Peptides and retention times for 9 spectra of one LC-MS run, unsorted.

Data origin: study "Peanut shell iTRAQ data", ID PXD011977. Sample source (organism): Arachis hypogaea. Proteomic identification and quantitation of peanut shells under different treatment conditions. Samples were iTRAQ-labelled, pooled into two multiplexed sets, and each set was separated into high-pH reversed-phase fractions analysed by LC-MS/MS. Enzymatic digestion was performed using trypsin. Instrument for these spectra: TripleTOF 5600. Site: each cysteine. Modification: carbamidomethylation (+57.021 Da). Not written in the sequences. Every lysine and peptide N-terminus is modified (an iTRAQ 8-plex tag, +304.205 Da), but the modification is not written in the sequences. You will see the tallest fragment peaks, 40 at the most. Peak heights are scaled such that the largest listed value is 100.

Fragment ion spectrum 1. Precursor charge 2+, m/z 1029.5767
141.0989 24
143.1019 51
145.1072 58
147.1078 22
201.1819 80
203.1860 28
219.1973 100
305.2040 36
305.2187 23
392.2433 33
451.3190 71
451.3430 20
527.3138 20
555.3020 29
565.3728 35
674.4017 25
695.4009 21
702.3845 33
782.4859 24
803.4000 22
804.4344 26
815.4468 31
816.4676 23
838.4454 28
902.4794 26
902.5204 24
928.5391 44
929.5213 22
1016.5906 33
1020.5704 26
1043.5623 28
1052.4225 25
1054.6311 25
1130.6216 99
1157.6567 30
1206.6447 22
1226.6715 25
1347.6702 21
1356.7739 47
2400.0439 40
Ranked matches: {"SYFTVLDLSYNK": "very strong"}
Peak annotations:
  392.24 b1
  451.32 y1
  527.31 a2
  555.30 b2
  702.38 b3
  815.45 y4
  902.48 b5
  928.54 y5
  1020.57 p-H2O++
  1043.56 y6
  1130.62 b7
  1356.77 y9
RT: 39.1 min

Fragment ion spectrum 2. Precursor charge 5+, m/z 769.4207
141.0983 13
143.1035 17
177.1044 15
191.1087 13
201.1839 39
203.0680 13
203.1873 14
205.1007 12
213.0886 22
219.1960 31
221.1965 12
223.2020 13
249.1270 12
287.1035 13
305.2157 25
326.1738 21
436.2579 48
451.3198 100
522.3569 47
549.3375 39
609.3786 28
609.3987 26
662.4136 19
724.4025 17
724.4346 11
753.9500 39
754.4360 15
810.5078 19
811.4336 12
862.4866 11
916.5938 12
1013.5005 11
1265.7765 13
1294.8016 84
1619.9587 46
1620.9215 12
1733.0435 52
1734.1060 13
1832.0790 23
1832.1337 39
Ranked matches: {"MILAEKPDLIVFTGDNIFGFDSSDSAK": "very strong"}
Peak annotations:
  436.26 b1
  451.32 y1
  522.36 y2
  549.34 b2
  609.38 y3
  662.41 b3
  724.40 y4
  753.95 b8++
  811.43 y5
  862.49 b5
  1013.50 y7
  1294.80 b6
  1619.96 b9
  1733.04 b10
  1832.13 b11
RT: 55.0 min

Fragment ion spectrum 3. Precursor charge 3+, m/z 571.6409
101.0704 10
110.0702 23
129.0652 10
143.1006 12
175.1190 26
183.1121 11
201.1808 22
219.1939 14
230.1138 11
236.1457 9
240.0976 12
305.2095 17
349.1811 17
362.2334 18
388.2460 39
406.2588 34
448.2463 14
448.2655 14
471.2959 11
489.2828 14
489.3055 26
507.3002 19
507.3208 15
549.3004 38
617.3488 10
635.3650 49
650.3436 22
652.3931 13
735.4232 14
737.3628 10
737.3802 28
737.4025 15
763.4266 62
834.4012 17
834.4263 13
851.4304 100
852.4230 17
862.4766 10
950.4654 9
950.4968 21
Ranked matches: {"TTQQVNSTTVSSR": "very strong"}
Peak annotations:
  101.07 Q immonium
  175.12 y1
  230.11 int TQ
  305.21 tag ion
  349.18 y3
  406.26 b1
  448.25 y4
  489.31 b2-H2O
  507.30 b2
  549.30 y5
  617.35 b3-H2O
  635.37 b3
  650.34 y6
  735.42 a4
  737.38 y7
  763.43 b4
  834.40 y8-NH3
  851.43 y8
  862.48 b5
  950.50 y9
RT: 4.2 min

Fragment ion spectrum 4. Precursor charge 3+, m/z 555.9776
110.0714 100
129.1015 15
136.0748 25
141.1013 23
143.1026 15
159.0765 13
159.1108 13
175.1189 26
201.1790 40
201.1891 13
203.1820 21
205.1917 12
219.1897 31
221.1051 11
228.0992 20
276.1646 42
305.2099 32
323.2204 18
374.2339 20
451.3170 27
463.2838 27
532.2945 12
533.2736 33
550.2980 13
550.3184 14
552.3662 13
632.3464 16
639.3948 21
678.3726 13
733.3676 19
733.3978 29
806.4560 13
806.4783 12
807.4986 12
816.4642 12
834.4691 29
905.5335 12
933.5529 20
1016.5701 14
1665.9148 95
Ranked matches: {"RASGASVTVQETR": "very strong"}
Peak annotations:
  175.12 y1
  276.16 y2
  374.23 b5++
  533.27 y4
  550.30 p-NH3+++
  632.35 y5
  733.40 y6
  816.46 b6-H2O
  834.47 b6
  933.55 b7
  1016.57 b8-H2O
RT: 4.1 min

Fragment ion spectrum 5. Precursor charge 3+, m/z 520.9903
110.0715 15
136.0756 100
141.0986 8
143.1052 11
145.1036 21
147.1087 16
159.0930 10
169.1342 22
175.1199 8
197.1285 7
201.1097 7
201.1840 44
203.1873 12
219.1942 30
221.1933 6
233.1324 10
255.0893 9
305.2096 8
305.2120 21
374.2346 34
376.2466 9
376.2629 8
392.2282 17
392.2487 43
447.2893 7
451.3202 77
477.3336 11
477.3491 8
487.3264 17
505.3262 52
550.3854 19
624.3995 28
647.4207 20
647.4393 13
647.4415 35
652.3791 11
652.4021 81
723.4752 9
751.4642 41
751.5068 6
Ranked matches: {"SLFVYPVK": "very strong"}
Peak annotations:
  136.08 Y immonium
  169.13 int PV-CO
  197.13 int PV
  305.21 tag ion
  392.25 b1
  451.32 y1
  477.33 a2
  487.33 b2-H2O
  505.33 b2
  550.39 y2
  624.40 a3
  647.44 y3
  652.40 b3
  723.48 a4
  751.46 b4
RT: 25.5 min

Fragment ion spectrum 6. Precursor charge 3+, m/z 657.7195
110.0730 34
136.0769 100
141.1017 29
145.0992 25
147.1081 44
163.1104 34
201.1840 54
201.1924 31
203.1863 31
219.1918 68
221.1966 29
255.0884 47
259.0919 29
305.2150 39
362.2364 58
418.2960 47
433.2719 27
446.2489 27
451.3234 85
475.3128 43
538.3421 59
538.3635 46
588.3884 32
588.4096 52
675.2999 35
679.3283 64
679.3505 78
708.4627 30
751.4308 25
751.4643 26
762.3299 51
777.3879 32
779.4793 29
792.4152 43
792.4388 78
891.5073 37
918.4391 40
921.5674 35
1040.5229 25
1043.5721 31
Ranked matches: {"QMDLVSTIAAVSK": "very strong"}
Peak annotations:
  433.27 b1
  451.32 y1
  538.34 y2
  679.33 b3
  708.46 y4
  779.48 y5
  792.42 b4
  891.51 b5
RT: 35.0 min

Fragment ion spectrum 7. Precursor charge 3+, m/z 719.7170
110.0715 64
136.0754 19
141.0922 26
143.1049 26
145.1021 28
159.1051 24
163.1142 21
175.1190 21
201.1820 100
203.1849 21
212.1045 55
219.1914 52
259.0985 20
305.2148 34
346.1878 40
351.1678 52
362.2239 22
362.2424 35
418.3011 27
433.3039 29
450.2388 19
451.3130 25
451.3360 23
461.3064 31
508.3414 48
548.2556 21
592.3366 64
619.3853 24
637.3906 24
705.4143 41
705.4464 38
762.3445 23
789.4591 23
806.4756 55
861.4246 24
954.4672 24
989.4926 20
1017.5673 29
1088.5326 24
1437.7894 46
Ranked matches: {"GVMLTPNVSSDDEGK": "very strong"}
Peak annotations:
  305.21 tag ion
  433.30 a2
  451.31 y1
  461.31 b2
  508.34 y2
  592.34 b3
  637.39 y3
  705.41 b4
  806.48 b5
  954.47 y6
  1017.57 b7
RT: 15.2 min

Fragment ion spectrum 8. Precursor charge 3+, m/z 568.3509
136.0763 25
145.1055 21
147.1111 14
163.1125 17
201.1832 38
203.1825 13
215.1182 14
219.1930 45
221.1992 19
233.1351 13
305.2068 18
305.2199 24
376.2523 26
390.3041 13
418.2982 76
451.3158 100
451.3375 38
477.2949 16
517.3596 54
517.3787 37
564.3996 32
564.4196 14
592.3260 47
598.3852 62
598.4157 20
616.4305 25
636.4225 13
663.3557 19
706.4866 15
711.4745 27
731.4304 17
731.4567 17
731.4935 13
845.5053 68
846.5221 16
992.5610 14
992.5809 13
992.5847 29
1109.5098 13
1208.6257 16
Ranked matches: {"LVVDNFLFK": "very strong"}
Peak annotations:
  390.30 a1
  418.30 b1
  451.32 y1
  517.36 b2
  598.39 y2
  598.42 b3-H2O
  616.43 b3
  711.47 y3
  731.46 b4
  845.51 b5
  992.58 b6
RT: 44.6 min

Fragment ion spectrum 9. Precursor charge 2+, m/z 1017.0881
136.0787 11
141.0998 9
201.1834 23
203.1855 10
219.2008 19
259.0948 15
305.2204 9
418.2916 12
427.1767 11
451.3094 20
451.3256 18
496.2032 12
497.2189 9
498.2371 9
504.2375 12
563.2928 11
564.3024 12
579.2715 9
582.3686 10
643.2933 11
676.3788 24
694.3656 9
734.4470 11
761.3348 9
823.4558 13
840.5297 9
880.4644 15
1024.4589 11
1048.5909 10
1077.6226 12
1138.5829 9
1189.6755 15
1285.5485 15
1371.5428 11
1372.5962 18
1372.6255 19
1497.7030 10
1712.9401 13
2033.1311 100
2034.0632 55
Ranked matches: {"EELFGPVLYVMK": "very strong"}
Peak annotations:
  451.33 y1
  563.29 b2
  582.37 y2
  676.38 b3
  823.46 b4
  880.46 b5
  1189.68 b8
RT: 52.4 min